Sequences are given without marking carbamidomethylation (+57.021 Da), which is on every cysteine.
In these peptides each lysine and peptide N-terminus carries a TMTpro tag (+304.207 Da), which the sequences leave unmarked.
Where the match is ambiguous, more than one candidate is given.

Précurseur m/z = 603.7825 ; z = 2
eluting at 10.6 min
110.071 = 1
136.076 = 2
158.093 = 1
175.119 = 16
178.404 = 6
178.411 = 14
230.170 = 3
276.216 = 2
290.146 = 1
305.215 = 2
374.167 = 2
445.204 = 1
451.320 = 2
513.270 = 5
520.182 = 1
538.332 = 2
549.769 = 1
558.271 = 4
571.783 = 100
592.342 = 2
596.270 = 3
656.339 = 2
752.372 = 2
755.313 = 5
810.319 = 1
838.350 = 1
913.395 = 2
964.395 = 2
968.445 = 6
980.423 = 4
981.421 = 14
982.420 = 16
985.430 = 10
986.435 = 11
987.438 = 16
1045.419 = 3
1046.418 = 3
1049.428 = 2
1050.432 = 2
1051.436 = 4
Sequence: M[+15.9949]GFCTDR
Confidence: very likely
Other candidates: none in contention
PTMs: oxidation on M1
Formula: C43[13C]7H80N12[15N]2O16S2
Monoisotopic mass: 1205.5494 Da
Mass error: +0.9 ppm
Share of listed intensity explained: 50%
Cleavages seen: 4 of 6
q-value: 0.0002
Residues whose order the peaks leave open: G2-F3, C4-T5
Peaks accounted for:
571.78  prec-CH4SO^2
175.12  y1
968.45  b6-CH4SO
755.31  y6
592.34  b3-CH4SO
374.17  y3-NH3
656.34  b3
305.22  tag ion
752.37  b4-CH4SO
290.15  y2
158.09  y1-NH3

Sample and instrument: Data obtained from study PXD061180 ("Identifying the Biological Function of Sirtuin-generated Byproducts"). The biological source of the sample is Homo sapiens. Digestion protease: trypsin. The spectra come from Orbitrap Fusion Lumos, and fragmentation was by HCD.